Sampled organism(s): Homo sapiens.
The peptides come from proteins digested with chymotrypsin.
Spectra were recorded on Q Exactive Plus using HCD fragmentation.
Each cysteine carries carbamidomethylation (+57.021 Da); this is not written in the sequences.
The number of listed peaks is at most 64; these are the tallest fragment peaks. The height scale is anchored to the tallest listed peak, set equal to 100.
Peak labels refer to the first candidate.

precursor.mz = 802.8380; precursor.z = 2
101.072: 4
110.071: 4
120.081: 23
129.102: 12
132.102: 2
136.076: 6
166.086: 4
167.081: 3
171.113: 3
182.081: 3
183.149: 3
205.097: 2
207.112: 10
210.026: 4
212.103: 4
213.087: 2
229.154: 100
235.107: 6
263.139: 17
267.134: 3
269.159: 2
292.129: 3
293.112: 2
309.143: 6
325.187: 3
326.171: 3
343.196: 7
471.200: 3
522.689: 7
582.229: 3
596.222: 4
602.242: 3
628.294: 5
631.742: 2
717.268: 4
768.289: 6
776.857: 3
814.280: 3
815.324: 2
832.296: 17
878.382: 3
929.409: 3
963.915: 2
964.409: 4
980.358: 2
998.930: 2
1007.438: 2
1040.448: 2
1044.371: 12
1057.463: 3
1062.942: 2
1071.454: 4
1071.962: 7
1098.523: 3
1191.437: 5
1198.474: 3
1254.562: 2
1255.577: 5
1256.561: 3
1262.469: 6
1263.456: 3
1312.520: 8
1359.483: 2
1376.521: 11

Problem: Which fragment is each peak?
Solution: 110.071 imm(H), 120.081 imm(F), 132.102 y1+, 212.103 internal-NP, 213.087 internal-DP, 229.154 y2+, 325.187 y3-H2O+, 326.171 y3-NH3+, 343.196 y3+, 471.200 b4+, 522.689 b9++, 596.222 b10++, 602.242 b5+, 631.742 b11++, 717.268 b6+, 814.280 b7-H2O+, 832.296 b7+, 1044.371 b9+, 1191.437 b10+, 1198.474 b11-CH4SO+, 1262.469 b11+, 1312.520 b12-CH4SO+, 1359.483 b12-NH3+, 1376.521 b12+

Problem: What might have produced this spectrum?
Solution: VM(+15.99)SHMDDPDFANPL (strong, 90%); VMSHM(+15.99)DDPDFANPL (very weak, 10%)

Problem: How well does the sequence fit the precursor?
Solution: The calculated m/z comes out at 802.8396, for an error of -2.0 ppm.

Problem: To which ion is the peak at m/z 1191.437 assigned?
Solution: mz=1191.437; ion=b10+; description=the first 10 residues (VMSHMDDPDF), charge 1+

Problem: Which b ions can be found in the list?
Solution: b4, b5, b6, b7, b9, b10, b11 and b12.

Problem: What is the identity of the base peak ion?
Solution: It is y2+ at m/z 229.154: the last 2 residues (PL), charge 1+.